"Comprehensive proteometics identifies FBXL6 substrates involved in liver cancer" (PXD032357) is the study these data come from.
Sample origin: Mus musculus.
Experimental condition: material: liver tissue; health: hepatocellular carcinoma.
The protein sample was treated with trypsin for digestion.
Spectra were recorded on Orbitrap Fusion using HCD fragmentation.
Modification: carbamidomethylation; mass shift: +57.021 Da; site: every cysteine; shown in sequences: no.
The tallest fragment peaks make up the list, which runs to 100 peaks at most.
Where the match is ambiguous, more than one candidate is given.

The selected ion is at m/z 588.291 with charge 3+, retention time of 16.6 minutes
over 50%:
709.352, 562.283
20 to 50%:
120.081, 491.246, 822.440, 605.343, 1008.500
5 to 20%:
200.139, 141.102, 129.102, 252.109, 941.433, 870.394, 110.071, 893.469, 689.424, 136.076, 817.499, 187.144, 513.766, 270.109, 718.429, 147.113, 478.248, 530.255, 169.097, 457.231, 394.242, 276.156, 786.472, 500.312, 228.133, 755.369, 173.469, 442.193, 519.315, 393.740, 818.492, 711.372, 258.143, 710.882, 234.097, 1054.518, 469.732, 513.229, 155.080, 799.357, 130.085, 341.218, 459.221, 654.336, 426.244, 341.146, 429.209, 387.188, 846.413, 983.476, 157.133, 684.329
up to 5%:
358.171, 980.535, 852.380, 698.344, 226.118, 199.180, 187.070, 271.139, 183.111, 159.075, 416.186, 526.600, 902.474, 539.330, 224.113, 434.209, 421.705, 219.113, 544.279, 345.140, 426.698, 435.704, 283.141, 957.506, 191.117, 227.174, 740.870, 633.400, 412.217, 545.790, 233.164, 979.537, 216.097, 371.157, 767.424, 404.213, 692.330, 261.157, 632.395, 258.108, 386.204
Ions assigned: 147.113 = y(1) +K; 276.156 = y(2) +E; 404.213 = y(3) +Q; 491.246 = y(4) +S; 562.283 = y(5) +A; 709.352 = y(6) +F; 822.440 = y(7) +L; 893.469 = y(8) +A; 1008.500 = y(9) +D; 846.413 = y(15)^2; 169.097 = b(2) +AP; 226.118 = b(3) +G; 341.146 = b(4) +D; 442.193 = b(5) +T; 513.229 = b(6) +A; 755.369 = b(7) +K[+114.0429]; 870.394 = b(8) +D; 435.704 = b(8)^2; 941.433 = b(9) +A; 1054.518 = b(10) +L; 129.102 = y(1)-H2O; 130.085 = y(1)-NH3; 258.143 = y(2)-H2O; 386.204 = y(3)-H2O; 387.188 = y(3)-NH3; 692.330 = y(6)-NH3; 852.380 = b(8)-H2O; 426.698 = b(8)-H2O^2; 141.102 = a(2); 155.080 = int PG; 159.075 = int AS; 187.070 = int DA; 191.117 = int FA-CO; 216.097 = int SQ; 219.113 = int FA; 258.108 = int QE; 270.109 = int PGD; 345.140 = int SQE; 358.171 = int K[+114.0429]D; 371.157 = int PGDT; 429.209 = int AK[+114.0429]D; 530.255 = int DTAK[+114.0429]; 684.329 = int PGDTAK[+114.0429]; 120.081 = immonium F
Call: APGDTAK[+114.0429]DALFASQEK (confidence 99%)
Calculated monoisotopic mass: 1761.8533 Da
Explained intensity: 59%
Bonds covered: 15 of 15
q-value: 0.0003
Taxon: Mus musculus